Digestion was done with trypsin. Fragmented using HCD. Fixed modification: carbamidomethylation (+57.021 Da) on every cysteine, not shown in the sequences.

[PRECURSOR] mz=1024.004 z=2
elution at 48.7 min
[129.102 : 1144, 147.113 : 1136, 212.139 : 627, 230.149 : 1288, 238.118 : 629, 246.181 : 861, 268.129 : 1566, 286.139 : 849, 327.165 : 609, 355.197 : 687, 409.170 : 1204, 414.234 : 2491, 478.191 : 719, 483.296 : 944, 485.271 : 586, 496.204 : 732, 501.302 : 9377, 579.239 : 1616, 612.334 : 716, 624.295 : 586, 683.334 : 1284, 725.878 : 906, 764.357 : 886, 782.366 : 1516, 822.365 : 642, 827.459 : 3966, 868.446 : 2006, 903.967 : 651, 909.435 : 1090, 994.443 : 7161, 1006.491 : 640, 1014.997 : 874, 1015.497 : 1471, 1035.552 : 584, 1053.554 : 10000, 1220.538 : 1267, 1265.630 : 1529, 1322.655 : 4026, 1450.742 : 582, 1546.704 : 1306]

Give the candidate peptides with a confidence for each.
[Gln->pyro-Glu]-QEAPSTKGPDPEPTQPGTVK
How sure: 99%
Alternative assignments: -

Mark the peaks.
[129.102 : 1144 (y1-H2O+), 147.113 : 1136 (y1+), 212.139 : 627 (int TK-H2O), 230.149 : 1288 (int TK), 238.118 : 629 (?), 246.181 : 861 (y2+), 268.129 : 1566 (int PST-H2O), 286.139 : 849 (int PST), 327.165 : 609 (int PTQ), 355.197 : 687 (int PGTV), 409.170 : 1204 (b4+), 414.234 : 2491 (int PSTK), 478.191 : 719 (b5-H2O+), 483.296 : 944 (y5-H2O+), 485.271 : 586 (?), 496.204 : 732 (b5+), 501.302 : 9377 (y5+), 579.239 : 1616 (b6-H2O+), 612.334 : 716 (y6-NH3+), 624.295 : 586 (?), 683.334 : 1284 (?), 725.878 : 906 (y14++), 764.357 : 886 (b8-H2O+), 782.366 : 1516 (b8+), 822.365 : 642 (?), 827.459 : 3966 (y8+), 868.446 : 2006 (y17++), 903.967 : 651 (y18++), 909.435 : 1090 (?), 994.443 : 7161 (b10+), 1006.491 : 640 (?), 1014.997 : 874 (precursor-H2O++), 1015.497 : 1471 (precursor-H2O++ M+1), 1035.552 : 584 (y10-H2O+), 1053.554 : 10000 (y10+), 1220.538 : 1267 (b12+), 1265.630 : 1529 (y12+), 1322.655 : 4026 (y13+), 1450.742 : 582 (y14+), 1546.704 : 1306 (b15+)]